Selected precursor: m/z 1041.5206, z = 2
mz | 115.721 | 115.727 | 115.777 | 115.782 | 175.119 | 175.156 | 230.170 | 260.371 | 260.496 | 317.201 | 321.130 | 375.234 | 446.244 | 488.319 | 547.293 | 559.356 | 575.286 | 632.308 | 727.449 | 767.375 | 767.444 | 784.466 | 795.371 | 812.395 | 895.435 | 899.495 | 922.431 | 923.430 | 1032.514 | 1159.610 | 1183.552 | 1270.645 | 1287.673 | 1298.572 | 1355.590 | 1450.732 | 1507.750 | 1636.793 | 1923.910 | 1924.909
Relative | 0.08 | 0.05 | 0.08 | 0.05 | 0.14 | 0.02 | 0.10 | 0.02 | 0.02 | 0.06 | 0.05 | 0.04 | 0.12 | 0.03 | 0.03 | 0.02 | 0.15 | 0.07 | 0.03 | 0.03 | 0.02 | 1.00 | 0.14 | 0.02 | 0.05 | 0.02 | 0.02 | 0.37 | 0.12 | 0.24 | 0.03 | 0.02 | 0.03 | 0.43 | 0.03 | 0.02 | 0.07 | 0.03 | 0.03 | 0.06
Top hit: (+229.16)-SEEGYQPYDGPAALSLR (confidence 99%)
Modified residues: a TMT 6/10/11-plex tag on the N-terminus
Chemical formula: C89[13C]4H141N22[15N]O31
Bonds covered: 13 of 16
Taxon: Oceanidesulfovibrio marinus
Order taken from the database: P7-Y8, P11-A12, S15-L16
Peaks accounted for: 784.466 -> y8; 1298.572 -> b9; 923.430 -> b6; 1159.610 -> y11; 575.286 -> b3; 175.119 -> y1; 795.371 -> b5; 1032.514 -> precursor-H2O 2+; 446.244 -> b2; 230.170 -> intact tag; 632.308 -> b4; 1507.750 -> y14; 317.201 -> b1; 895.435 -> a6; 375.234 -> y3; 767.375 -> a5; 1287.673 -> y12; 1183.552 -> b8; 488.319 -> y4; 547.293 -> a3; 1636.793 -> y15; 727.449 -> y7; 1355.590 -> b10; 899.495 -> y9; 767.444 -> y8-NH3; 1450.732 -> y13; 559.356 -> y5; 1270.645 -> y12-NH3

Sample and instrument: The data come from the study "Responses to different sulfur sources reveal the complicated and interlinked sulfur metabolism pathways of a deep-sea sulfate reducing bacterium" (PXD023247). This sample is of Oceanidesulfovibrio marinus origin. Experimental condition: run type: fraction series; strain: CS1; material: cells. Protein cleavage by trypsin. These are HCD spectra acquired on Q Exactive Plus.